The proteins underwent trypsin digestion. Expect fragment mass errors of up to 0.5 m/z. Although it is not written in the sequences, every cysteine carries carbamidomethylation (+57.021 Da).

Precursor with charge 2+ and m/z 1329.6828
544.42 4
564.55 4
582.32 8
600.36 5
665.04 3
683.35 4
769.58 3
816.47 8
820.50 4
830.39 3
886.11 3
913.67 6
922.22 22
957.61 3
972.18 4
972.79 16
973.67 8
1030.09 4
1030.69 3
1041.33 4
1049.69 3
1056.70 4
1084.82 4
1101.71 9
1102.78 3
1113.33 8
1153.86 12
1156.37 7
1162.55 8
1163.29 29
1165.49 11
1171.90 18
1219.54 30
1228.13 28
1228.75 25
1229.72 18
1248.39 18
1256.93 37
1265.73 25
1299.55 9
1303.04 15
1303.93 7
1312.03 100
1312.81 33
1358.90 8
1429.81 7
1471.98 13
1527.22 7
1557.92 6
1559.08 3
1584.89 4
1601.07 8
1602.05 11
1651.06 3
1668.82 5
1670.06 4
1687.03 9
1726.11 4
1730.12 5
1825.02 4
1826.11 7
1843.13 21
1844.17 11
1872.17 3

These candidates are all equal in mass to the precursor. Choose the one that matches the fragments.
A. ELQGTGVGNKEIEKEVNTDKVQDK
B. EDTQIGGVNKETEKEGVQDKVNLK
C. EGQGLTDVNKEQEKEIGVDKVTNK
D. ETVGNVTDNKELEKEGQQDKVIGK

Chosen: D (ETVGNVTDNKELEKEGQQDKVIGK).

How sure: 0.99
Explained peaks: [(544.42, "y5"), (582.32, "b6-H2O"), (600.36, "b6"), (683.35, "b7-H2O"), (769.58, "y7-H2O"), (816.47, "b8"), (913.67, "b9-NH3"), (922.22, "y16++"), (972.79, "y9"), (973.67, "y9 isotope"), (1030.09, "y18++"), (1030.69, "a10"), (1084.82, "y10-NH3"), (1101.71, "y10"), (1102.78, "y10 isotope"), (1165.49, "y21++"), (1171.90, "b21++"), (1256.93, "b23++"), (1358.90, "y12"), (1429.81, "b13"), (1471.98, "y13"), (1557.92, "b14"), (1559.08, "b14 isotope"), (1601.07, "y14"), (1668.82, "b15-H2O"), (1687.03, "b15"), (1726.11, "b16-H2O"), (1825.02, "y16-H2O"), (1826.11, "y16-NH3"), (1843.13, "y16"), (1844.17, "y16 isotope"), (1872.17, "b17")]